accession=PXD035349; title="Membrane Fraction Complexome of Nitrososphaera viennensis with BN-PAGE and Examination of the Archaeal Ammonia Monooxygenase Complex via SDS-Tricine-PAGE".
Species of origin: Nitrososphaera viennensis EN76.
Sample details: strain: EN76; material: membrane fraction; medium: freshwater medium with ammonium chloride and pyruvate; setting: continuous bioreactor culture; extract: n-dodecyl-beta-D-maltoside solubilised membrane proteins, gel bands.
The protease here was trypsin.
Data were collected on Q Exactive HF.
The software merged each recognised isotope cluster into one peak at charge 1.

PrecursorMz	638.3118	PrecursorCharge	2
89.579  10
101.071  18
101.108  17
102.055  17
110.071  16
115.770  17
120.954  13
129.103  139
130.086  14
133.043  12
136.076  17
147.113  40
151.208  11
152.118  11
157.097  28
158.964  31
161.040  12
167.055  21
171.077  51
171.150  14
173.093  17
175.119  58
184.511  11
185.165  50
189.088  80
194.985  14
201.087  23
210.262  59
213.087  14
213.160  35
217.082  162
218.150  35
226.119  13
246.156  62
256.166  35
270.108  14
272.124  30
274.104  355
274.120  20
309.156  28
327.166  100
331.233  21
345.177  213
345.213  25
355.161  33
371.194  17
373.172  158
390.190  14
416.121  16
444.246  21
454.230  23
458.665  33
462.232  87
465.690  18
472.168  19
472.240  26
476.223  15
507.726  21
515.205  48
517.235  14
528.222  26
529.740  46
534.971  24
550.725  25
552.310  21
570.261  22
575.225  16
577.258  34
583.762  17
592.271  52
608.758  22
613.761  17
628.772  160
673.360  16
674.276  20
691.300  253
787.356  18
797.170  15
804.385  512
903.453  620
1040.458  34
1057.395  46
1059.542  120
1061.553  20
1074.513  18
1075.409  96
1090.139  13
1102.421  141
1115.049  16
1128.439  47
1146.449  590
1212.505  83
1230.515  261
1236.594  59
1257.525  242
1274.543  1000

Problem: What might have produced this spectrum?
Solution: TDGVVINDSEAR - 0.99

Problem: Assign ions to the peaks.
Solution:
  175.12 y1 +R
  246.16 y2 +A
  462.23 y4 +SE
  577.26 y5 +D
  691.30 y6 +N
  804.39 y7 +I
  903.45 y8 +V
  1059.54 y10 +GV
  217.08 b2 +TD
  274.10 b3 +G
  373.17 b4 +V
  472.24 b5 +V
  674.28 y6-NH3
  787.36 y7-NH3
  355.16 b4-H2O
  454.23 b5-H2O
  189.09 a2
  345.18 a4
  444.25 a5
  256.17 GVV internal
  272.12 DGV internal
  371.19 DGVV internal
  102.06 E immonium